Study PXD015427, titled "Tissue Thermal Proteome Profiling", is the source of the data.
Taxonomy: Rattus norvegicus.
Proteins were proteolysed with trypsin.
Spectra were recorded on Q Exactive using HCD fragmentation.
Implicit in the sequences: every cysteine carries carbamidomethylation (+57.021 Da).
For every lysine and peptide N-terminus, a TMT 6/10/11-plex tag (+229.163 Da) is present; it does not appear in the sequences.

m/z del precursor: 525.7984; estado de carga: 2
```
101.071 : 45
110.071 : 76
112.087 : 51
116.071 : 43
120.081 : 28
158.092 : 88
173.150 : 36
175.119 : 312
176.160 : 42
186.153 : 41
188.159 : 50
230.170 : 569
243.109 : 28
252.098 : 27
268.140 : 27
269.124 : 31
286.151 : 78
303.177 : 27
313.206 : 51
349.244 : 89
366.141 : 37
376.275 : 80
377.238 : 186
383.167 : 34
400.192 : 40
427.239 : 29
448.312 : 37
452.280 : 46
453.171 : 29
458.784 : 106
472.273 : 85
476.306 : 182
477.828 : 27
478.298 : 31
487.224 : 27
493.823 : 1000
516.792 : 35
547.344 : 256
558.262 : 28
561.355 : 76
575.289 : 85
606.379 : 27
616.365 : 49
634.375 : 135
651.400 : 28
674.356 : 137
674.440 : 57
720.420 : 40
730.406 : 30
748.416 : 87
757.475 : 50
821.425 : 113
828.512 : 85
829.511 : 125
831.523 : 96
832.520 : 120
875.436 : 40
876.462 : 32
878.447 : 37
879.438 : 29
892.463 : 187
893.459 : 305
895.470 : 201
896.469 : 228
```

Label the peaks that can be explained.
y1 +R 175.119, y2 +Q 303.177, y5 +ASN 575.289, y6 +V 674.356, b1 +F 377.238, b2 +V 476.306, b3 +A 547.344, b4 +S 634.375, b5 +N 748.416, y1-NH3 158.092, y2-NH3 286.151, y3-NH3 400.192, y4-NH3 487.224, y5-NH3 558.262, b4-H2O 616.365, b5-H2O 730.406, a1 349.244, a2 448.312, a4 606.379, a5 720.420, precursor-H2O++ 516.792, immonium Q 101.071, immonium R-NH3 112.087, immonium F 120.081, cleaved tag 230.170

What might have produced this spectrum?
FVASNQR
Estimated confidence: almost certain

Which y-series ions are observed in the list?
y1, y2, y5 and y6.